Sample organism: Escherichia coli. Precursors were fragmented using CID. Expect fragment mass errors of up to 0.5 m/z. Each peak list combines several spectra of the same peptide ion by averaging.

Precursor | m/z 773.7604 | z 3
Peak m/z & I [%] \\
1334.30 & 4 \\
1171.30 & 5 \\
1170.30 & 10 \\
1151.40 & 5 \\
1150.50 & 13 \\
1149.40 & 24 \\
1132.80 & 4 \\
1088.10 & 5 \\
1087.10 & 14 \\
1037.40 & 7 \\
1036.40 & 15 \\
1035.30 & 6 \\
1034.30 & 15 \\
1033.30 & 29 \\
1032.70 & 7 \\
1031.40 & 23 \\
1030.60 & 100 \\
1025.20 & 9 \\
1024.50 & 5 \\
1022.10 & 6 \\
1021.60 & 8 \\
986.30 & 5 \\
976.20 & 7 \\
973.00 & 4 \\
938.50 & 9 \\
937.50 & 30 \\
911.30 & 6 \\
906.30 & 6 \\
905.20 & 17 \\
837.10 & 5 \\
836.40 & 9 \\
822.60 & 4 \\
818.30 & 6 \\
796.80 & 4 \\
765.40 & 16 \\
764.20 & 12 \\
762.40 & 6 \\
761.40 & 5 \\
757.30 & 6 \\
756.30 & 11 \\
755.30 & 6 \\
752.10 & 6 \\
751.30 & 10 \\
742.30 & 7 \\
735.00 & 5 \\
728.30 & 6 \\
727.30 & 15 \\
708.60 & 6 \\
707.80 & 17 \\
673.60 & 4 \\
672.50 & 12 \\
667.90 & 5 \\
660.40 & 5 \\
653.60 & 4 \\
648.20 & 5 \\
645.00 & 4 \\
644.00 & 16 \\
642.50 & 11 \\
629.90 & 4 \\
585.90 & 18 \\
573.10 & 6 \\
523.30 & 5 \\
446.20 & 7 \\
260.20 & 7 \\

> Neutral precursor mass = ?
Neutral mass = 3 × (m/z − 1.00728) = 2318.259 Da.

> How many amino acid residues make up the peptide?
It has 23 residues.

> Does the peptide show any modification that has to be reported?
Nope.

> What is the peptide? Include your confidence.
VRDAVSVPLVLHGASGISDADIK (firm)

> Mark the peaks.
260.20 -> y2 +IK | 446.20 -> y4 +AD | 648.20 -> y6 +SD | 761.40 -> y7 +I | 818.30 -> y8 +G | 905.20 -> y9 +S | 976.20 -> y10 +A | 1033.30 -> y11 +G | 1170.30 -> y12 +H | 585.90 -> y12^2+ | 642.50 -> y13^2+ +L | 796.80 -> y16^2+ +PLV | 727.30 -> b7 | 1036.40 -> b10 +PLV | 1149.40 -> b11 +L | 644.00 -> b12^2+ +H | 672.50 -> b13^2+ +G | 707.80 -> b14^2+ +A | 751.30 -> b15^2+ +S | 836.40 -> b17^2+ +GI | 973.00 -> b20^2+ +SDA | 1030.60 -> b21^2+ +D | 1087.10 -> b22^2+ +I | 1021.60 -> b21-18^2+ | 937.50 -> b19^2+ or b9 | 728.30 -> b7 13C | 906.30 -> y9 13C | 1034.30 -> y11 13C | 1037.40 -> b10 13C | 1150.50 -> b11 13C | 1171.30 -> y12 13C

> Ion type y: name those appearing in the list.
y2, y4, y6, y7, y8, y9, y10, y11, y12, y13 and y16.

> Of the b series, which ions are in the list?
b7, b10, b11, b12, b13, b14, b15, b17, b20, b21 and b22.